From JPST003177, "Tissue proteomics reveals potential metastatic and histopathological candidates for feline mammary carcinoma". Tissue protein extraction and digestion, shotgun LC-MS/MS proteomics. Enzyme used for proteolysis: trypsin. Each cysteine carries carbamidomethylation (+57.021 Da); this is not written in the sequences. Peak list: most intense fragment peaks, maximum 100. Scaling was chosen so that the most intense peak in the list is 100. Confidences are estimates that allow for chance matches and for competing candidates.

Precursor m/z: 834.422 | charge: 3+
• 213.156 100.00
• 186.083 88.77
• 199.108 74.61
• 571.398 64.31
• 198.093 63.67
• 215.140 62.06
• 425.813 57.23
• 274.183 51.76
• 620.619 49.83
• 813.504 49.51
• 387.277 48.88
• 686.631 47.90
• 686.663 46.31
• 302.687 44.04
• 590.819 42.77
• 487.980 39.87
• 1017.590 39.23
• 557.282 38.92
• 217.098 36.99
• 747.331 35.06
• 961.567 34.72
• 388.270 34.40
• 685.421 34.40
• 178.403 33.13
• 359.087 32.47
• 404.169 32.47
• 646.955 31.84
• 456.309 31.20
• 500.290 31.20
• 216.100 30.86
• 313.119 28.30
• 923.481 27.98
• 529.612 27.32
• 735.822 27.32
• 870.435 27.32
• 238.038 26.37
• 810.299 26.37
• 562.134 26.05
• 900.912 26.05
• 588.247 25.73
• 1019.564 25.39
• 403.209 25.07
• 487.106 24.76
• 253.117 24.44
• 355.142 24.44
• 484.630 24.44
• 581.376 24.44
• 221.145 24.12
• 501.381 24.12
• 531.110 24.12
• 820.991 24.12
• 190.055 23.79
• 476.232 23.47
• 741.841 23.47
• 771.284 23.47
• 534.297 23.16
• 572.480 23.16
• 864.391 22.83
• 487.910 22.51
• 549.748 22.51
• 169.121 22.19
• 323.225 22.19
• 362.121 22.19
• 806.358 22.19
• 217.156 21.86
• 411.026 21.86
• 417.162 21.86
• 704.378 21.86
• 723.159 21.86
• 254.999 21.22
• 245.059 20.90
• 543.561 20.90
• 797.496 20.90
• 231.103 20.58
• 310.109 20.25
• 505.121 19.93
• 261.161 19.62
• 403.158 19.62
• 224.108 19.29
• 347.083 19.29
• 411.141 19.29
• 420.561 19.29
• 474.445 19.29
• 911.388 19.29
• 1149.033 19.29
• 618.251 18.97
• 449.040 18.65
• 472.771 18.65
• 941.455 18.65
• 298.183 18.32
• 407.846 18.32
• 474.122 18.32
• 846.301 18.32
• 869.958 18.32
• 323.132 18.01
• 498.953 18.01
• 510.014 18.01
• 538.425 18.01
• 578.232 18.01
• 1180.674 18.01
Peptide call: TNCELFEKLGEYGFQNALLVR
Confidence in the match: strong, 90%
Also possible: none close
PTMs: only the fixed ones
Formula: C112H173N29O34S
Theoretical neutral mass: 2500.2420 Da
Explained intensity: 14%
Cleavages seen: 8 of 20
Neutral mass: 2500.244 Da
Assigned peaks: b2 = 216.100, y2 = 274.183, y3 = 387.277, y5 = 571.398, y10^2+ = 590.819, b5 = 618.251, b6-18 = 747.331, y7 = 813.504, y9 = 1017.590, y10 = 1180.674